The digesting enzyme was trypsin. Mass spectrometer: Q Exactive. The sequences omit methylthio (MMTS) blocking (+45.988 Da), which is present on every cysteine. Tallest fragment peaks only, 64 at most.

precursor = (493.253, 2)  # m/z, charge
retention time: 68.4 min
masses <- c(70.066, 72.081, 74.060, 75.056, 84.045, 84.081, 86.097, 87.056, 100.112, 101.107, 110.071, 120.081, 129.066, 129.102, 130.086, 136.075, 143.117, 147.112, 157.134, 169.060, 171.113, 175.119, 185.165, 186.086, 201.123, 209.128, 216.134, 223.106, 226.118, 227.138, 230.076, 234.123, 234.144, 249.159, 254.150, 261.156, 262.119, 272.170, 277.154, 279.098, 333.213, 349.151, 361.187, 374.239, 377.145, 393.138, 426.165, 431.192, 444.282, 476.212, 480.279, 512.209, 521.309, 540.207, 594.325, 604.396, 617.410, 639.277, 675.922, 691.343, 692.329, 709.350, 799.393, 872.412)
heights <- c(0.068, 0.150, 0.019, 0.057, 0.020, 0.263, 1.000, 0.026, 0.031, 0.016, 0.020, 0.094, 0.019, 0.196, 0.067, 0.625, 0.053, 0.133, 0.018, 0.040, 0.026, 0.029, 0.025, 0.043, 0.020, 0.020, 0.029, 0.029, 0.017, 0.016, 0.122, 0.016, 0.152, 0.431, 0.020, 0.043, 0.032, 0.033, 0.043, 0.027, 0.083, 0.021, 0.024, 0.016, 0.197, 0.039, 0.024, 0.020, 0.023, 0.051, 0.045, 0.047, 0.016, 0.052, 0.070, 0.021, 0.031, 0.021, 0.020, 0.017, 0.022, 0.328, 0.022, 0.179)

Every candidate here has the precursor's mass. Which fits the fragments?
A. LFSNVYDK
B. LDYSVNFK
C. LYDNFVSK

Answer: C

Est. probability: 99%
Peaks accounted for: 86.10 = imm. L/I, 136.08 = imm. Y, 249.16 = a2, 709.35 = y6, 84.08 = imm. K-NH3, 377.15 = int. DNF, 129.10 = y1-H2O, 872.41 = y7, 234.14 = y2, 72.08 = imm. V, 147.11 = y1, 230.08 = int. DN, 120.08 = imm. F, 333.21 = y3, 594.33 = y5, 130.09 = y1-NH3, 540.21 = int. YDNF, 476.21 = int. DNFV, 480.28 = y4, 277.15 = b2, 393.14 = int. YDN, 262.12 = int. NF, 216.13 = y2-H2O, 279.10 = int. YD, 87.06 = imm. N, 361.19 = int. NFV, 692.33 = y6-NH3, 691.34 = y6-H2O, 101.11 = imm. K, 234.12 = int. NF-CO